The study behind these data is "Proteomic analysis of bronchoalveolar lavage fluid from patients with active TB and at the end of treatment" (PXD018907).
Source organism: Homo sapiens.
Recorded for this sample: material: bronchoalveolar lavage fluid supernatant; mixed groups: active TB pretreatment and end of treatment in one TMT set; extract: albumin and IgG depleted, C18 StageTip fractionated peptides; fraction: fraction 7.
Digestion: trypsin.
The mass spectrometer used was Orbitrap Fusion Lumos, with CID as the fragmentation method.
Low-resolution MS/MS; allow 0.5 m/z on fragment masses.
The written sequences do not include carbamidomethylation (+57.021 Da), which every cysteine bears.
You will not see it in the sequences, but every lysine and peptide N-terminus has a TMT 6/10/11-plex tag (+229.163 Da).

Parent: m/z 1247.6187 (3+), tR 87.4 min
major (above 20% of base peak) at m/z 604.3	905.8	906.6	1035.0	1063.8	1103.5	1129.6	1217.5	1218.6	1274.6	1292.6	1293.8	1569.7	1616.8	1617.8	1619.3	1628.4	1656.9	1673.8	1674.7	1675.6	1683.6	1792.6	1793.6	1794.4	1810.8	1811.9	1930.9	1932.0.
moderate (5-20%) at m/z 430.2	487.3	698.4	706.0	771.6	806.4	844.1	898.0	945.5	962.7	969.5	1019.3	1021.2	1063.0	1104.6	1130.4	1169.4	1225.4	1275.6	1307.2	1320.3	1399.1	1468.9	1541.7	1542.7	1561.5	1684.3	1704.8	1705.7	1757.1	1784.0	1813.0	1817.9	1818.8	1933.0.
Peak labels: [(604.3, "y3 +VEK"), (806.4, "y5 +SD"), (969.5, "y6 +Y"), (1129.6, "y7 +C"), (1292.6, "y8 +Y"), (1616.8, "y11 +PNL"), (1673.8, "y12 +G"), (1810.8, "y13 +H"), (962.7, "y14++ +I"), (1019.3, "y15++ +L"), (1399.1, "y23++"), (430.2, "b2 +SL"), (487.3, "b3 +G"), (698.4, "b5 +PN"), (945.5, "b7 +SC"), (1103.5, "b9 +SA"), (1217.5, "b10 +N"), (1274.6, "b11 +G"), (1541.7, "b14 +PGL"), (1704.8, "b15 +Y"), (1817.9, "b16 +L"), (1930.9, "b17 +I"), (1035.0, "b18++ +H"), (1063.0, "b19++ +G"), (1683.6, "b29++"), (844.1, "b15-H2O++"), (1225.4, "b22++ or y19-H2O++"), (1104.6, "b9 13C"), (1130.4, "y7 13C"), (1218.6, "b10 13C"), (1293.8, "y8 13C"), (1542.7, "b14 13C"), (1617.8, "y11 13C"), (1674.7, "y12 13C"), (1705.7, "b15 13C"), (1811.9, "y13 13C"), (1818.8, "b16 13C"), (1932.0, "b17 13C")]
Peptide matches:
  SLGPNSCSANGPGLYLIHGPNLYCYSDVEK (prob. 99%)
Intensity explained: 62%
Bond coverage: 19 of 29
Protein match: Hemopexin (HPX, P02790)
Organism: Homo sapiens